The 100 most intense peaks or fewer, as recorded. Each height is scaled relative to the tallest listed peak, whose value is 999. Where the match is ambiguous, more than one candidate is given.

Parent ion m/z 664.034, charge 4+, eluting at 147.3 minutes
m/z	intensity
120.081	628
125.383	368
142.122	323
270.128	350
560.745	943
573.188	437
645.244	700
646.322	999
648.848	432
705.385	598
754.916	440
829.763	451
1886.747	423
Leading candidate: C(cam)PINC(cam)LLGDFGPWSDC(cam)DPC(cam)IEK
Conf.: 60%
Measured neutral mass: 2652.107 Da
Assigned peaks: 120.081 F immonium, 645.244 b5, 646.322 y5

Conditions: Organism: Homo sapiens. Sample details: material: L-PRF conditioned medium; extract: conditioned medium, 3 kDa ultrafiltration. Proteins were digested with trypsin. For these measurements the instrument was LTQ Orbitrap Elite and fragmentation was done by HCD.